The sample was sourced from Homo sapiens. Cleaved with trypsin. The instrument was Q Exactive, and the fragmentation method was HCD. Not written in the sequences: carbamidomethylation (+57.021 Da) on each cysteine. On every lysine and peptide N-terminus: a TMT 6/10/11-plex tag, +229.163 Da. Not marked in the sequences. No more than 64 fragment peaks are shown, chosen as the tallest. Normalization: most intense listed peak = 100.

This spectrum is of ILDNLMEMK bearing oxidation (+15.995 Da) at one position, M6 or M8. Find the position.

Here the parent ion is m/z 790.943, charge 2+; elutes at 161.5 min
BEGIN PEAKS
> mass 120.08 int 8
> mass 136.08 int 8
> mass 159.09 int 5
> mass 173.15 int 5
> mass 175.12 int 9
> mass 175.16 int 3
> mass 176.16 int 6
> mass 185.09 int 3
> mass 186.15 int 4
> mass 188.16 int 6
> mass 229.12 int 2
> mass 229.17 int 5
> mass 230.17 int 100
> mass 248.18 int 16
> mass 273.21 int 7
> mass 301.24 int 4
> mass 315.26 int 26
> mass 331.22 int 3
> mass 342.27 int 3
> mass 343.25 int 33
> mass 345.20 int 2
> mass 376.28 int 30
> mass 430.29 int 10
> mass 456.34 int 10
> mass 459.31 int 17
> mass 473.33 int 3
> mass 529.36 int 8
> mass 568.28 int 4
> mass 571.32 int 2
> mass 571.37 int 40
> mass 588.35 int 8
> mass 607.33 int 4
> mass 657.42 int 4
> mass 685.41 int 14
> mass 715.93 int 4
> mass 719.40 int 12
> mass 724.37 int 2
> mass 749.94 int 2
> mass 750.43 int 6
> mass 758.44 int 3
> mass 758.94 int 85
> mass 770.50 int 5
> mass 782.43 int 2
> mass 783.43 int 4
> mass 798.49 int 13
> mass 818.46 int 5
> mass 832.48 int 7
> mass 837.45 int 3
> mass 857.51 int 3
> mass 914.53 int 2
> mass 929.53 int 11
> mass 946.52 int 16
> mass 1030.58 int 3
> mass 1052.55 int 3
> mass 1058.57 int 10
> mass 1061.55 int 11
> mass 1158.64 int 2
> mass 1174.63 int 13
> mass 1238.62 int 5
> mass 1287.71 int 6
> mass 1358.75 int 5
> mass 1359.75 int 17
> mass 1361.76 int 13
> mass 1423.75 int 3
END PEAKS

The modified residue is M8: ILDNLMEM[Oxidation]K. A fit to b6 at 929.53 and b7 at 1058.57 is obtained with M8 and not with M6.

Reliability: 0.99
Assignments:
376.28,y1
1238.62,y8
343.25,b1
456.34,b2
571.37,b3
685.41,b4
798.49,b5
929.53,b6
1058.57,b7
459.31,y2-CH4SO
588.35,y3-CH4SO
719.40,y4-CH4SO
832.48,y5-CH4SO
946.52,y6-CH4SO
1061.55,y7-CH4SO
1174.63,y8-CH4SO
315.26,a1
657.42,a4
770.50,a5
1030.58,a7
758.94,precursor-CH4SO++
782.43,precursor-NH3++
230.17,whole tag